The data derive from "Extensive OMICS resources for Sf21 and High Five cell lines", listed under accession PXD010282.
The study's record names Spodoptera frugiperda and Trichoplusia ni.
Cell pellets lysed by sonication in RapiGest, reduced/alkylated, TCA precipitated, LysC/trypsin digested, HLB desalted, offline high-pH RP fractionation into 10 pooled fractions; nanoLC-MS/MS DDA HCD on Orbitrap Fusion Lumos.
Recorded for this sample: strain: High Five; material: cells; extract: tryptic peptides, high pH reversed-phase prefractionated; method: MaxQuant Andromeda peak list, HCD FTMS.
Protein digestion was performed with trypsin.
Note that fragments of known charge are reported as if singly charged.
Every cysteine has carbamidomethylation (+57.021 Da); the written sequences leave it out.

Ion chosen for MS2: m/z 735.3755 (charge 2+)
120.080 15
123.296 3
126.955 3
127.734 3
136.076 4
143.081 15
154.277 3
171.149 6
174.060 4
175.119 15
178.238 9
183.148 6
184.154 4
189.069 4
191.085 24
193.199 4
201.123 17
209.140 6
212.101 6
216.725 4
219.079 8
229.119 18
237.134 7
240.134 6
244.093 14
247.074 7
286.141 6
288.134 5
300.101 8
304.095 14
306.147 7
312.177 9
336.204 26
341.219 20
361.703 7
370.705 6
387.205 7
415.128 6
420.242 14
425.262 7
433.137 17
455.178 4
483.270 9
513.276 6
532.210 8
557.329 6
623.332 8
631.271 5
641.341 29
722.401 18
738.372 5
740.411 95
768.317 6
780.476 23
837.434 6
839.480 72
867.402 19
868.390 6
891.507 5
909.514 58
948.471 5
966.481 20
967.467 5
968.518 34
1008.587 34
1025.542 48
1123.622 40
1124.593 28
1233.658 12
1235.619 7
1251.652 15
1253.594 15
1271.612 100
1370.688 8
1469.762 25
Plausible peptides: {"SMQDVELELLHR": "99%"}
Chemical formula: C62H104N18O21S; Share of listed intensity explained: 17%; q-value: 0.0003; Stretches of unproven order: S1-M2, Q3-D4, L7-L9
Assigned peaks: y1 at 175.119; a2 at 191.085; b2 at 219.079; y2 at 312.177; y3 at 425.262; y6 at 780.476; y7-H2O at 891.507; y7 at 909.514; y8 at 1008.587; y10-H2O at 1233.658